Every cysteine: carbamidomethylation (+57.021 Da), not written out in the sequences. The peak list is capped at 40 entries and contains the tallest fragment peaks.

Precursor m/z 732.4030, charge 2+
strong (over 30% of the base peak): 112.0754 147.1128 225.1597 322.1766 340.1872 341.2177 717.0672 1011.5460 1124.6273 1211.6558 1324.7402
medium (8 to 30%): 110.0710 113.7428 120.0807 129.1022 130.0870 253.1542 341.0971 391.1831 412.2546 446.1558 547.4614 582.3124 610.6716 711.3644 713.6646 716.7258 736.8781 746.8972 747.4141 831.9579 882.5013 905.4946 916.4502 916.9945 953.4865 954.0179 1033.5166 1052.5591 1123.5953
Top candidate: [Acetyl]-PLSIEEIEVAPPK 99%
Modifications: acetylation on the N-terminus
Cleavages seen: 10 of 12
Taxon: Homo sapiens
Neutral mass: 1462.791 Da
Order taken from the database: I7-E8
Fragment assignments: 341.2177 [y3]; 112.0754 [a1]; 1211.6558 [y11]; 1011.5460 [y9]; 147.1128 [y1]; 340.1872 [b3]; 1324.7402 [y12]; 225.1597 [a2]; 322.1766 [b3-H2O]; 1124.6273 [y10]; 953.4865 [b8]; 711.3644 [b6]; 582.3124 [b5]; 1052.5591 [b9]; 130.0870 [y1-NH3]; 1123.5953 [b10]; 253.1542 [b2]; 882.5013 [y8]; 129.1022 [y1-H2O]; 412.2546 [y4]

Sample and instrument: In terms of species, the sample is from Homo sapiens. Proteins were cut into peptides with trypsin. Fragmentation = HCD.